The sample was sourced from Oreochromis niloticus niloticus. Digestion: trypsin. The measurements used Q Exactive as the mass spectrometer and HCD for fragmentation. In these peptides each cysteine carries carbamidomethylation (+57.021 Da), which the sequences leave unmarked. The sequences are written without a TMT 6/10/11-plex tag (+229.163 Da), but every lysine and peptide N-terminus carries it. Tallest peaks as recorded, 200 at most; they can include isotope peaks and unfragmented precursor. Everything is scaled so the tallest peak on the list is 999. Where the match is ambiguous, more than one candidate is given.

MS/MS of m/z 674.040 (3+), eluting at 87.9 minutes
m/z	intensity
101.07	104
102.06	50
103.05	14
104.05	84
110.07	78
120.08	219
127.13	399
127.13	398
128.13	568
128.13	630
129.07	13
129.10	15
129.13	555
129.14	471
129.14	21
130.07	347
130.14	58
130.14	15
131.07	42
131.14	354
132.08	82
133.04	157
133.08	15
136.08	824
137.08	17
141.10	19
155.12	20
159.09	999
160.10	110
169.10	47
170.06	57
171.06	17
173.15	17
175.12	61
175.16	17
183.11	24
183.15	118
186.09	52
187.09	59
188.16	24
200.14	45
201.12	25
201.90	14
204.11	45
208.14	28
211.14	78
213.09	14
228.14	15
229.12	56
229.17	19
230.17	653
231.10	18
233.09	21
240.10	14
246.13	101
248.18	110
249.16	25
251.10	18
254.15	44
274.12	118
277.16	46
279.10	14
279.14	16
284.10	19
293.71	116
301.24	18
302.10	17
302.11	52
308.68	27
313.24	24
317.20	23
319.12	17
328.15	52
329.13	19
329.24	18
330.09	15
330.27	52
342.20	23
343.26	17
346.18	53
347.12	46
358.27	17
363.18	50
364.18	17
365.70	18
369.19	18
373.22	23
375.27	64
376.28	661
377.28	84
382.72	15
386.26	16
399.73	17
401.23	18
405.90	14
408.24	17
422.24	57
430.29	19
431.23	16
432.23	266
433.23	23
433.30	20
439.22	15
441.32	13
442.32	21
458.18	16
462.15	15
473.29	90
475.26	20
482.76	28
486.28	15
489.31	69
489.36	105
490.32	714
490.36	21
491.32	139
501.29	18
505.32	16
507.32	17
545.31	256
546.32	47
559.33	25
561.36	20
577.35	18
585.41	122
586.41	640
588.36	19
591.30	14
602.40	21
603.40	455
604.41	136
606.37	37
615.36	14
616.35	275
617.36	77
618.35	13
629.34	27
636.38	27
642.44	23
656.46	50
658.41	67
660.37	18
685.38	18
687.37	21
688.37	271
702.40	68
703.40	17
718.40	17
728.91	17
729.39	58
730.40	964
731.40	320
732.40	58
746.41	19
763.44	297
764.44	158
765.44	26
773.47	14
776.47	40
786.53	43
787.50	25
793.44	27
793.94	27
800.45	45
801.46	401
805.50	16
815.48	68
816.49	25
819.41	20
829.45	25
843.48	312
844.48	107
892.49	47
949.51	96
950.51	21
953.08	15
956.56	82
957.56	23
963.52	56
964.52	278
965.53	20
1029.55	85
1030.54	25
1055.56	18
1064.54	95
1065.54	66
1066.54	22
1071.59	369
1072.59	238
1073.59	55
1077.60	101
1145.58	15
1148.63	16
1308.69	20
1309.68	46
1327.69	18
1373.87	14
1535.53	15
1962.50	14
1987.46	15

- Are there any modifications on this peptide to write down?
  The answer is no.

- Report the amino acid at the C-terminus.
  Lysine (K).

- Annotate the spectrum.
  y(1) 376.28
y(2) 490.32
y(3) 603.40
y(4) 763.44
y(5) 949.51
y(5)++ 475.26
y(6) 1064.54
b(1) 317.20
b(2) 432.23
b(3) 545.31
b(4) 616.35
b(5) 730.40
b(6) 843.48
b(7) 956.56
b(8) 1071.59
y(1)-H2O 358.27
y(2)-NH3 473.29
y(4)-NH3 746.41
y(10)-H2O++ 729.39
a(4) 588.36
a(5) 702.40
a(6) 815.48
int AN 186.09
int NI-CO 200.14
int DI-CO 201.12
int NI 228.14
int DI 229.12
int DW-CO 274.12
int DW 302.11
int WC-CO 319.12
int ILD 342.20
int WC 347.12
int DWC 462.15
immonium C(cam) 133.04
immonium W 159.09
cleaved tag 230.17
reporter 127.13
reporter 127.13
reporter 128.13
reporter 128.13
reporter 129.13
reporter 129.14
reporter 129.14
reporter 130.14
reporter 130.14
reporter 131.14
immonium W 13C 160.10
y(1) 13C 377.28
b(2) 13C 433.23
y(2) 13C 491.32
b(3) 13C 546.32
y(3) 13C 604.41
b(4) 13C 617.36
b(4) 13C2 618.35
a(5) 13C 703.40
b(5) 13C 731.40
b(5) 13C2 732.40
y(4) 13C 764.44
y(4) 13C2 765.44
a(6) 13C 816.49
b(6) 13C 844.48
y(5) 13C 950.51
b(7) 13C 957.56
y(6) 13C 1065.54
y(6) 13C2 1066.54
b(8) 13C 1072.59
b(8) 13C2 1073.59

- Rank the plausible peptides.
  1. SDIANILDWCLNK [99%]

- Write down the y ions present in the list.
  y1, y2, y3, y4, y5 and y6.

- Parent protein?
  Activator 1 subunit 5 (RFC5, I3JWQ7), residues 245 to 257.

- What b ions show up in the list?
  b1, b2, b3, b4, b5, b6, b7 and b8.